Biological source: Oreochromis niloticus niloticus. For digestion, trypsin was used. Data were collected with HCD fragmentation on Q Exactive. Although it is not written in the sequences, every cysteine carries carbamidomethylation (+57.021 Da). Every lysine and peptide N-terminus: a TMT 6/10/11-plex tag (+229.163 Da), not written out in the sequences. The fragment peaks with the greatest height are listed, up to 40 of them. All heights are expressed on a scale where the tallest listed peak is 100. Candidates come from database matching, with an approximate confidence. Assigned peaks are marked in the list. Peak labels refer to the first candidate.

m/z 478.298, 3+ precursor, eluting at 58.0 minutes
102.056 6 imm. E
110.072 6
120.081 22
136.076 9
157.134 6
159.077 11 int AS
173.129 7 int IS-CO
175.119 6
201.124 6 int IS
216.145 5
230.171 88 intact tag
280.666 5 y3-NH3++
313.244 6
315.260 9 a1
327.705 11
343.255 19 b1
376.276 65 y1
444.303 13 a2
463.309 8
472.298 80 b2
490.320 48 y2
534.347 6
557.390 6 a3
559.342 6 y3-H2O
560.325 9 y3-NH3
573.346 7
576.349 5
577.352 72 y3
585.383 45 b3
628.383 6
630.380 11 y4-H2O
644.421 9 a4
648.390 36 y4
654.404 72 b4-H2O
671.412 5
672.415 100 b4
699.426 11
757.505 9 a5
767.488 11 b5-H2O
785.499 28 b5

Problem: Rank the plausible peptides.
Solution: LEISLASNK
Conf.: confident, 99%

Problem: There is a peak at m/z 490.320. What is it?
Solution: Peak m/z 490.320 -> y2: the last 2 residues (NK), charge 1+.

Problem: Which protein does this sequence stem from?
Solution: Neutrophil cytosolic factor 2 (ncf2, A0A669E4W5), residues 300 to 308.

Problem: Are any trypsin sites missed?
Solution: No missed cleavages.